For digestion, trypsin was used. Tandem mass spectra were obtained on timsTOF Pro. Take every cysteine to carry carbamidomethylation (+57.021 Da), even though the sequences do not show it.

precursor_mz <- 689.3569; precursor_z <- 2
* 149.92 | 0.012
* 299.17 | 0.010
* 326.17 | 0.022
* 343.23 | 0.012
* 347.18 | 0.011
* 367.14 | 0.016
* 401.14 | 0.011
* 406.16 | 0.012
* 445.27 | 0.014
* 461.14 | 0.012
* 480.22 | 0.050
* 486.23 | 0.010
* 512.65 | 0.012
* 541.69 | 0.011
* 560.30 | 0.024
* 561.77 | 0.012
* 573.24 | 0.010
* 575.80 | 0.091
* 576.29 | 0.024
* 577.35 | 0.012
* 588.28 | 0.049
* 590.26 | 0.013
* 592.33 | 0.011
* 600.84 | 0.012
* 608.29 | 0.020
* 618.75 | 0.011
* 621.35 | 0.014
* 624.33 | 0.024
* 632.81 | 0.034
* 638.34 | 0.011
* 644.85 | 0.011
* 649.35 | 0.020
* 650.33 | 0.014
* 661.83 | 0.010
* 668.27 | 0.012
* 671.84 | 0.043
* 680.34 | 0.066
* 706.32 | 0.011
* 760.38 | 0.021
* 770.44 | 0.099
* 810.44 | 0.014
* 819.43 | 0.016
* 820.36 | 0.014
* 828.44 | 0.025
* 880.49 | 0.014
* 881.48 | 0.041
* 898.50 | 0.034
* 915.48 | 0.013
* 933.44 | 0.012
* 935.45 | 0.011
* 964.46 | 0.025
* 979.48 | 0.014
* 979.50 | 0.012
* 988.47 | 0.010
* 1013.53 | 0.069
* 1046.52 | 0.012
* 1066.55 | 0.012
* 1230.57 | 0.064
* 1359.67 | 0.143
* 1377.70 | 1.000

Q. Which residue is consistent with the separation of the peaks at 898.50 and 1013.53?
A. Measured gap 115.03 versus residue mass 115.03: a match to aspartate (D).

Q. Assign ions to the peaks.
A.
y4	445.27
y5 +D	560.30
y7 +PI	770.44
y8 +Q	898.50
y9 +D	1013.53
y10++ +H	575.80
y11++ +N	632.81
b4	480.22
b5 +Q	608.29
b8 +PID	933.44
b9 +L	1046.52
y8-H2O	880.49
y8-NH3	881.48
b3-H2O	347.18
b5-H2O	590.26
prec-H2O++	680.34
prec	1377.70
int LNA	299.17
int PID	326.17
int PIDLNA	624.33

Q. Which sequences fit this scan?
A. LNHDQPIDLNAK - firm

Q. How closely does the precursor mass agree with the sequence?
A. Against the calculated m/z of 689.3597, the error is -4.0 ppm.